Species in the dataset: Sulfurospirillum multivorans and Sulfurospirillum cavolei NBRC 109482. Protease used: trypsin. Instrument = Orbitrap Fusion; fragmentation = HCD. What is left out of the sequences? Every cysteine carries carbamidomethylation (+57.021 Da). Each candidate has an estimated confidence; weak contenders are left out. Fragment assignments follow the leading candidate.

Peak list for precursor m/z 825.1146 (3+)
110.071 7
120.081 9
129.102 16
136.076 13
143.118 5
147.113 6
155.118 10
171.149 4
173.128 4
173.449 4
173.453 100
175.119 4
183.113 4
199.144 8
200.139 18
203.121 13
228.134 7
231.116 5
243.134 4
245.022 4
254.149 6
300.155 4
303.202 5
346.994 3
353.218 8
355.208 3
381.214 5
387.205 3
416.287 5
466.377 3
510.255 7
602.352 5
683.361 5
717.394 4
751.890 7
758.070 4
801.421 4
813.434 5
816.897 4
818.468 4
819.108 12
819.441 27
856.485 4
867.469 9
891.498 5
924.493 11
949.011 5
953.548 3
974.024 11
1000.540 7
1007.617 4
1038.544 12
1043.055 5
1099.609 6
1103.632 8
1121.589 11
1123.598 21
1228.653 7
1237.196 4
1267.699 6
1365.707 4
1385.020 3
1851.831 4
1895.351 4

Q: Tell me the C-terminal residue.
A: That is lysine (K).

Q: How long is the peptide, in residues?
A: Peptide length = 23 residues.

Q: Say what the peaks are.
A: [(147.113, "y1 +K"), (303.202, "y3 +GV"), (416.287, "y4 +I"), (602.352, "y6 +GE"), (1000.540, "y10"), (1099.609, "y11 +V"), (1228.653, "y12 +E"), (1365.707, "y13 +H"), (683.361, "y13 2+"), (751.890, "y14 2+ +H"), (801.421, "y15 2+ +V"), (924.493, "y17 2+ +FV"), (974.024, "y18 2+ +V"), (1038.544, "y19 2+ +E"), (1123.598, "y21 2+ +GL"), (228.134, "b2 +QV"), (129.102, "y1-H2O"), (381.214, "b4-NH3"), (510.255, "b5-NH3"), (953.548, "b9-H2O"), (200.139, "a2"), (819.108, "p-H2O 3+"), (819.441, "p-NH3 3+"), (300.155, "internal-GLE"), (110.071, "imm H"), (120.081, "imm F")]

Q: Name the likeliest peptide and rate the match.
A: {"QVGLEVFVVHHEVAQAQGEIGVK": "secure"}

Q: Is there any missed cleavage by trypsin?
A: No, none.